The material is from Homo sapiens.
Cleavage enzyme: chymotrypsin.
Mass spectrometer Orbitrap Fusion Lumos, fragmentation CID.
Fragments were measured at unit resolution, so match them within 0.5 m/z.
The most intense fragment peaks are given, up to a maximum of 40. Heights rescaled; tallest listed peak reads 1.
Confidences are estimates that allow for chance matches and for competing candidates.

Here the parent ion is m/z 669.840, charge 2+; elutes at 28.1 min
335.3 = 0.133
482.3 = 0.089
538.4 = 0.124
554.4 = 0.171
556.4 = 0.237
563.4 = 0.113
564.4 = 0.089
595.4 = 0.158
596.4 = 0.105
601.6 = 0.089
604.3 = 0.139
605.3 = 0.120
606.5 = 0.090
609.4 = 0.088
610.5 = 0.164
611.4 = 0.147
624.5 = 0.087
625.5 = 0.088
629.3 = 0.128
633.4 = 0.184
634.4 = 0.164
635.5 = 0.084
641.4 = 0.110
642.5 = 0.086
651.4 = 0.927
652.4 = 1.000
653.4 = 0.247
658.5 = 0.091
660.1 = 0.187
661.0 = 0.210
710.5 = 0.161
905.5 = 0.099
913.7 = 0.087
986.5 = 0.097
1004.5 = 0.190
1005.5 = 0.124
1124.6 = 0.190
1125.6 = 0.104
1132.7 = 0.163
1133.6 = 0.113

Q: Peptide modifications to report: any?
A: No.

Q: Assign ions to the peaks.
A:
y3	335.3
y5	563.4
y6	710.5
y10	1124.6
b6	629.3
b8	905.5
b9	1004.5
b10	1132.7
b9-H2O	986.5
b11^2 or y11-H2O^2	610.5
parent-H2O^2	661.0
b9 iso1	1005.5
y10 iso1	1125.6
b10 iso1	1133.6

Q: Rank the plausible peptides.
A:
* TIEDGIFEVKST (confidence 99%)

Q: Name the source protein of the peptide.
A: Heat shock-related 70 kDa protein 2 (HSPA2, P54652), residues 214 to 225; the same sequence is also encoded elsewhere (other genes: 1).